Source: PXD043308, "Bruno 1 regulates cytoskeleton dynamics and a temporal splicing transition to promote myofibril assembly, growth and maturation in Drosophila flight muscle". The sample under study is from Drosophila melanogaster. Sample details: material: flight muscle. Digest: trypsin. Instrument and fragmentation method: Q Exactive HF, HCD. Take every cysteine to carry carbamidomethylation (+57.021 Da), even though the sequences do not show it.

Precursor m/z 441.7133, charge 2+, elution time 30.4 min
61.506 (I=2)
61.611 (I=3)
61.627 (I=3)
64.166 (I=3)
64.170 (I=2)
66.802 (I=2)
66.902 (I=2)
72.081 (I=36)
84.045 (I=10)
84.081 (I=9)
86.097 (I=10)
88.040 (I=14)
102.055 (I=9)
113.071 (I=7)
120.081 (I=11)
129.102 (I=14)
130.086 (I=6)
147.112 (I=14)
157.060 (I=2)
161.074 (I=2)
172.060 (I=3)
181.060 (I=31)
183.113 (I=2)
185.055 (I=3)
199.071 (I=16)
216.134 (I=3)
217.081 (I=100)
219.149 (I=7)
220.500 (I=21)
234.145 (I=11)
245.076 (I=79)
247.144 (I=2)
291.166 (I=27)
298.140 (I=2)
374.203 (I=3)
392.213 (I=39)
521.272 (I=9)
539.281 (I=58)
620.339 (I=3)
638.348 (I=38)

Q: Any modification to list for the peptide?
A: Modifications to report: none.

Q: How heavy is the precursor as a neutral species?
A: 881.412 Da [(m/z − 1.00728) × 2].

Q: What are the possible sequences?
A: DEVFTGSK
Probability correct: 99%

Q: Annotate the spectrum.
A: 147.11 = y1, 234.15 = y2, 291.17 = y3, 392.21 = y4, 539.28 = y5, 638.35 = y6, 245.08 = b2, 129.10 = y1-H2O, 130.09 = y1-NH3, 216.13 = y2-H2O, 374.20 = y4-H2O, 521.27 = y5-H2O, 620.34 = y6-H2O, 88.04 = a1, 217.08 = a2, 219.15 = int(VF-CO), 247.14 = int(VF), 72.08 = immonium V, 84.05 = immonium E-H2O, 84.08 = immonium K-NH3, 102.06 = immonium E, 120.08 = immonium F

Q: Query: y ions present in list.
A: y1, y2, y3, y4, y5 and y6.

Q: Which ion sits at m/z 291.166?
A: The ion at m/z 291.166 is y3, corresponding to the last 3 residues (GSK), charge 1+.

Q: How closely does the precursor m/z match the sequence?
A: Compared with the calculated m/z (441.7138), the error amounts to -1.1 ppm.

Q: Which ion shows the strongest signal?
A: m/z 217.081 is a2: the first 2 residues (DE), charge 1+, minus CO.